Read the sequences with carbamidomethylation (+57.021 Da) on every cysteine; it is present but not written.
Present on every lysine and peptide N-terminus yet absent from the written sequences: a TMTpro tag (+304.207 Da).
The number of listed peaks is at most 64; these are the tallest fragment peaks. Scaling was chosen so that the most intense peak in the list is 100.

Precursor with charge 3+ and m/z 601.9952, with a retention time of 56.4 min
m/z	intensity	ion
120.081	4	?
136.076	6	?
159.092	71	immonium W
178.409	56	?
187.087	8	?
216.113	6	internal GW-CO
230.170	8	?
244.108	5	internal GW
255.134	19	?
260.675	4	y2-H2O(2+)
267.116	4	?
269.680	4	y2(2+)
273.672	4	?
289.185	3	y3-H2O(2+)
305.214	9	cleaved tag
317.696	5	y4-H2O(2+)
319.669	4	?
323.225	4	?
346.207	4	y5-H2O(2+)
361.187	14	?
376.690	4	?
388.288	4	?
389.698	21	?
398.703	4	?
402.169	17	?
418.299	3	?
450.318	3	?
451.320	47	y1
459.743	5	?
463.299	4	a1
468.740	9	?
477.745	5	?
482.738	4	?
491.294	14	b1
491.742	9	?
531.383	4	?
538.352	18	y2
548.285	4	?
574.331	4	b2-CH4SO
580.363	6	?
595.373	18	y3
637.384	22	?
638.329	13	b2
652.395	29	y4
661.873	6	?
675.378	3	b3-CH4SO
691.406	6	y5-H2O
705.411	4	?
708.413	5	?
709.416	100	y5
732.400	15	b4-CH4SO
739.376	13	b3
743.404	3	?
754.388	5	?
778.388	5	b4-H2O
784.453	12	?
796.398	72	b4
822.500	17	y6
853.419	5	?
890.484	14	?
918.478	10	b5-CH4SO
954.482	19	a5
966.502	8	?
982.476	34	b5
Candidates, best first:
- WM[+15.9949]TGWLGGGSK	very strong, 99%
Formula: C70[13C]14H128N16[15N]4O21S
Error: +0.2 ppm
Explained intensity: 64%
Cleavages seen: 10 of 10
Source protein: Thyroid receptor-interacting protein 11 (TRIP11, Q15643)
Position in protein: 1831-1841
Precursor neutral mass: 1802.964 Da
Order not shown by the fragments: none

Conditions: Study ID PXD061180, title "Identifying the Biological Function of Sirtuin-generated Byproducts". This one is from Homo sapiens. Sample conditions: strain: HCT116; material: cell lysate; extract: soluble fraction after 48-58 °C heat gradient; multiplexed treatments: water control, O-acetyl-ADP-ribose, ADP-ribose, nicotinamide, NAD, AMP (1 mM each). Digested with trypsin. The measurements used Orbitrap Fusion Lumos as the mass spectrometer and HCD for fragmentation.